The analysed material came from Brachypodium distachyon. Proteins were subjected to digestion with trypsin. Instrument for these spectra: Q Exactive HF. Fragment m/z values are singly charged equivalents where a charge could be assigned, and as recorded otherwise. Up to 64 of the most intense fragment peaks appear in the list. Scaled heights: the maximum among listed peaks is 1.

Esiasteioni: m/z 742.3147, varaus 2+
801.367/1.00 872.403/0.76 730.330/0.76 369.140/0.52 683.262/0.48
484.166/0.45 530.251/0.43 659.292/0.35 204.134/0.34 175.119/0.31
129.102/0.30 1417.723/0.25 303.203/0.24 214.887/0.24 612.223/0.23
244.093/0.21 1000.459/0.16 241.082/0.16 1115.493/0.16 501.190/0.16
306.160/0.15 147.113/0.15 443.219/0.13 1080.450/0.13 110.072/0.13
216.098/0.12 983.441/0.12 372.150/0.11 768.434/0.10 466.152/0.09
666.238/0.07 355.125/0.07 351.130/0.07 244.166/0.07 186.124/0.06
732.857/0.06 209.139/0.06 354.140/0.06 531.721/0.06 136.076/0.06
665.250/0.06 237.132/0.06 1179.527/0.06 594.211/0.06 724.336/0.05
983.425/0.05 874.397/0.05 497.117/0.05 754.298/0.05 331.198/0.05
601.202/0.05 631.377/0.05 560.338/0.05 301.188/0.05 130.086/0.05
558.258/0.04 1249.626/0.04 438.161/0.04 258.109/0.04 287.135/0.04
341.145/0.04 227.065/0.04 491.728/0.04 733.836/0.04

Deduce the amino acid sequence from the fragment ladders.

A precursor at m/z 742.3147 with charge 2+ means a neutral mass of 1482.615 Da.

Start at 19.018 (water plus a proton) and follow the y series from the C-terminus:
y1 175.119: +156.101 = R
y2 306.160: +131.041 = M
y3 443.219: +137.059 = H
y4 530.251: +87.032 = S
y5 659.292: +129.041 = E
y6 730.330: +71.038 = A
y7 801.367: +71.037 = A
y8 872.403: +71.036 = A
y9 1000.459: +128.056 = Q
y10 1115.493: +115.034 = D
From the final y ion to the whole peptide (MH+): 368.13 = an unread stretch

b ladder, read from the N-terminal end, beginning with a proton (1.007):
b(n) 241.082: +240.075 = an unread stretch
b(n) 369.140: +128.058 = Q
b(n) 484.166: +115.026 = D
b(n) 612.223: +128.057 = Q
b(n) 683.262: +71.039 = A
b(n) 754.298: +71.036 = A

Together the steps give <240.075>QDQAAAESHMR, with each open stretch written as its mass.

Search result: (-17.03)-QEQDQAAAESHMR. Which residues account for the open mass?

- (-17.03)-QE: calculated 240.075, observed 240.075
Total: 1482.616 Da calculated, 1482.615 Da from the precursor.

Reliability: 0.99
Annotation: 175.119: y1 +R; 306.160: y2 +M; 443.219: y3 +H; 530.251: y4 +S; 659.292: y5 +E; 730.330: y6 +A; 801.367: y7 +A; 872.403: y8 +A; 1000.459: y9 +Q; 1115.493: y10 +D; 241.082: b2 +(-17.03)-QE; 369.140: b3 +Q; 484.166: b4 +D; 612.223: b5 +Q; 683.262: b6 +A; 754.298: b7 +A; 983.441: y9-NH3; 491.728: y9-H2O(2+); 351.130: b3-H2O; 466.152: b4-H2O; 594.211: b5-H2O; 665.250: b6-H2O; 666.238: b6-NH3; 341.145: a3; 216.098: QD-CO internal; 244.093: QD internal; 258.109: EQ internal; 354.140: ESH internal; 372.150: QDQ internal; 501.190: EQDQ internal; 110.072: imm H